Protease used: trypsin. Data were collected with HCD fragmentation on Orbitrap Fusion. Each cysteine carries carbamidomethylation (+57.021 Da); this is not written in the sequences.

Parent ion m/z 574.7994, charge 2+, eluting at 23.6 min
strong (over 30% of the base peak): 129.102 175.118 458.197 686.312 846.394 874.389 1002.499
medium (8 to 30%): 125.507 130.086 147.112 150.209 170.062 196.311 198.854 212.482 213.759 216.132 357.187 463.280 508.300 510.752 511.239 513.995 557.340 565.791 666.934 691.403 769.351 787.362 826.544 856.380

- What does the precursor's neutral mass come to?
  1147.584 Da, found by subtracting 1.00728 from the m/z and multiplying the difference by 2.

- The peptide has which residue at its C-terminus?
  The residue is lysine (K).

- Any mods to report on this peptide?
  No, nothing to report.

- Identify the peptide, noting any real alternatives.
  RGEDVETSKK (prob. 99%)

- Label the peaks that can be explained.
  129.102 -> y1-H2O, 130.086 -> y1-NH3, 147.112 -> y1, 216.132 -> internal SK, 458.197 -> b4, 463.280 -> y4, 565.791 -> precursor-H2O++, 686.312 -> b6, 691.403 -> y6, 769.351 -> b7-H2O, 787.362 -> b7, 846.394 -> a8, 856.380 -> b8-H2O, 874.389 -> b8, 1002.499 -> b9

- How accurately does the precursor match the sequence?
  The error is +0.8 ppm, given a calculated m/z of 574.7989.

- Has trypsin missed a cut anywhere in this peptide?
  2, C-terminal to R1 and K9.